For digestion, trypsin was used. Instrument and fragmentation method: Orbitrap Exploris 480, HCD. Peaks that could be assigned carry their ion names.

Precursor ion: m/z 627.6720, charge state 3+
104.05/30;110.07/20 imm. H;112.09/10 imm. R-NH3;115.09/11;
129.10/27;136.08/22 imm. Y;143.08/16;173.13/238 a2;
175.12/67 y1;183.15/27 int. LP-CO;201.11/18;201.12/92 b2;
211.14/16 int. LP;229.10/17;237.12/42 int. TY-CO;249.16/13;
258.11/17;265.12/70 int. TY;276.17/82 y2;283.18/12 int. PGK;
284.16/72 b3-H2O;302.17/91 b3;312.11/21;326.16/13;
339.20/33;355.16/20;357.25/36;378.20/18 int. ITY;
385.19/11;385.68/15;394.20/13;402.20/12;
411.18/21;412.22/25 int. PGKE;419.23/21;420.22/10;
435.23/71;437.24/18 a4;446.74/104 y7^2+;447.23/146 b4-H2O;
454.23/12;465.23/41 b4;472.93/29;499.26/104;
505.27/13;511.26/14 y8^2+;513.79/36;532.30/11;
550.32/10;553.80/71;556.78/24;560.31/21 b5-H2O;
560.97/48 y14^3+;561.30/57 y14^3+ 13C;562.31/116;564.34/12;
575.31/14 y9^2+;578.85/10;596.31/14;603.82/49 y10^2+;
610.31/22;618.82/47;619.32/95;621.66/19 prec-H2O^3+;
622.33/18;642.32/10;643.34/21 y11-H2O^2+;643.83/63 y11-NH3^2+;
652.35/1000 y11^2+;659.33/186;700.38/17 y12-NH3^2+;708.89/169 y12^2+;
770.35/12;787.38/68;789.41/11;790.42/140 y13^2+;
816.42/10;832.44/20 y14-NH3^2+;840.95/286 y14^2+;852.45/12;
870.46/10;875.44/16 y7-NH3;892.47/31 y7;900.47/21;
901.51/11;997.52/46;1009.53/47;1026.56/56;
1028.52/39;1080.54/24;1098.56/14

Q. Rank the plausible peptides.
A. SITYLPGKEPHPRETR
Confidence: 99%
Also possible: -
Likely interfering peptide: AADPIQPSHYR (2+), giving b2 143.08, b3 258.11, b4 355.16, b6 596.31, y5 659.33, y6 787.38, y7 900.47, y8 997.52